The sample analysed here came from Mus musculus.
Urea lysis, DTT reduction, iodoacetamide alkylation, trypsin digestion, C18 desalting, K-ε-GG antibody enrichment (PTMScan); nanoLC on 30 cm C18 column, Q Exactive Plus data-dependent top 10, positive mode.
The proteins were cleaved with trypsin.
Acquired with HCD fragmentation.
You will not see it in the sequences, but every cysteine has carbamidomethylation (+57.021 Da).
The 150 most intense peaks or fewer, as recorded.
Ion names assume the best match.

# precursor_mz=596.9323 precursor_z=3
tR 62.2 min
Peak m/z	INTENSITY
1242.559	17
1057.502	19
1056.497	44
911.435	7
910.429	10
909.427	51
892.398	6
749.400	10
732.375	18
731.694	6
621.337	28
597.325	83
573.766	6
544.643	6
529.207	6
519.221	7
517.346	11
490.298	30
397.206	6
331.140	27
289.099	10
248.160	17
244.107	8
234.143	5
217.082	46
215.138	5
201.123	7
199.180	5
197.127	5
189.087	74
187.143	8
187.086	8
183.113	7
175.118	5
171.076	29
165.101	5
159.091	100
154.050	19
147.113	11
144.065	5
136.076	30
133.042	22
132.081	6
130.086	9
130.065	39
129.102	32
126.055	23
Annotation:
m/z 147.11: y1
m/z 248.16: y2
m/z 490.30: y3
m/z 621.34: y4
m/z 749.40: y5
m/z 909.43: y6
m/z 1056.50: y7
m/z 217.08: b2
m/z 129.10: y1-18
m/z 130.09: y1-17
m/z 732.38: y5-17
m/z 892.40: y6-17
m/z 529.21: b5-18
m/z 189.09: a2
m/z 244.11: internal-GW
m/z 289.10: internal-CQ
m/z 331.14: internal-SGW
m/z 133.04: imm(C(cam))
m/z 159.09: imm(W)
m/z 910.43: y6+i
m/z 911.44: y6+2i
m/z 1057.50: y7+i
Top candidate: SESGWWFCQMK(gg)TK (prob. 0.99)
Mods: a diglycine remnant of ubiquitin on K11
Formula: C79H113N21O23S2
Theoretical neutral mass: 1787.7760 Da
Share of listed intensity explained: 62%
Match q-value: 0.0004
Protein match: Neutrophil cytosol factor 1 (Ncf1, Q09014)
Observed mass: 1787.775 Da